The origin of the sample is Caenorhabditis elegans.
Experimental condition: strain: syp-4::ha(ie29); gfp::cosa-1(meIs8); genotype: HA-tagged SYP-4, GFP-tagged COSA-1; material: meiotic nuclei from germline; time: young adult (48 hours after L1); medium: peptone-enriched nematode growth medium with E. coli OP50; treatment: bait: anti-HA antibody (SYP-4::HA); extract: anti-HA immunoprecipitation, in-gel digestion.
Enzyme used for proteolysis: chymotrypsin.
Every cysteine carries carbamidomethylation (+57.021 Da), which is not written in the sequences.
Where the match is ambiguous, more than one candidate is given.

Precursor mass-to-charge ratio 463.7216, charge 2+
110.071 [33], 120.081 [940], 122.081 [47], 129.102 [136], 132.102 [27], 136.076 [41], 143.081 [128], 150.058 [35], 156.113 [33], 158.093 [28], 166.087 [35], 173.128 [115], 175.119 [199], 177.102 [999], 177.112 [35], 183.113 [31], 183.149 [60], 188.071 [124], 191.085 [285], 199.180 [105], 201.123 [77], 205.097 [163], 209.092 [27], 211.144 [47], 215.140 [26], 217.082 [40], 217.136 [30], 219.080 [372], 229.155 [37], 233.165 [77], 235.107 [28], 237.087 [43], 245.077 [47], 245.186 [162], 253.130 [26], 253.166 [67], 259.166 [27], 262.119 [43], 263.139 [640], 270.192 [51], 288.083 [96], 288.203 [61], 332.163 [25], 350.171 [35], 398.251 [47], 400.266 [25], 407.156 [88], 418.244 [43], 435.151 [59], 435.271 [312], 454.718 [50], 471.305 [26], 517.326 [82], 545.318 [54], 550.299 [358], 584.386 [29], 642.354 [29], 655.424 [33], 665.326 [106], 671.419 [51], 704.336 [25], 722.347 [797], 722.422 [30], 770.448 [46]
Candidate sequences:
  GFGDDFIR, 99%
PTMs: none | Monoisotopic mass: 925.4294 Da | Precursor mass error: -0.8 ppm | Explained intensity: 54% | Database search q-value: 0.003 | Species: Caenorhabditis elegans | Observed mass: 925.429 Da
Matched peaks: imm(F) at 120.08; y1-NH3+ at 158.09; y1+ at 175.12; a2+ at 177.10; b2+ at 205.10; b3+ at 262.12; y2-H2O+ at 270.19; int(GDD) at 288.08; y2+ at 288.20; y3-NH3+ at 418.24; int(FGDD) at 435.15; y3+ at 435.27; p-H2O++ at 454.72; y4+ at 550.30; y5+ at 665.33; y6-H2O+ at 704.34; y6+ at 722.35